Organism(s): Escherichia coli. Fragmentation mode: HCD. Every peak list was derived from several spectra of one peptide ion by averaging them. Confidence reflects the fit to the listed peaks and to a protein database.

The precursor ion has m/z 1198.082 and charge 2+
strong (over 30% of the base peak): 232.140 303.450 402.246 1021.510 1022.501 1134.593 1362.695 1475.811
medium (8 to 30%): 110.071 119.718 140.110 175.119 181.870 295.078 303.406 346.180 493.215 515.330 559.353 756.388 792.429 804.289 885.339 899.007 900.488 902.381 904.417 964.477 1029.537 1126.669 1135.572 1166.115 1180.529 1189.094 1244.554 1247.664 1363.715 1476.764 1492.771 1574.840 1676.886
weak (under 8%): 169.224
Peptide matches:
#1 NTM(ox)DNGATVLDILGGDNYLGLGR: 0.99
Formula: C100H163N29O37S | Monoisotopic mass: 2394.1485 Da | Matched intensity: 57% | Backbone bonds with an ion: 12 of 22 | Organism: Escherichia coli | Residues the ladder does not order: N1-T8, G15-D16, N17-Y18, G20-L21
Identified fragments: {"y1": 175.119, "y2": 232.140, "y4": 402.246, "y5": 515.330, "y7": 792.429, "b8-17": 804.289, "b9-18": 902.381, "y9": 964.477, "y10": 1021.510, "y10 iso1": 1022.501, "y11": 1134.593, "prec-18^2": 1189.094, "b12-17": 1244.554, "y12": 1247.664, "y13": 1362.695, "y13 iso1": 1363.715, "y14": 1475.811, "y15": 1574.840}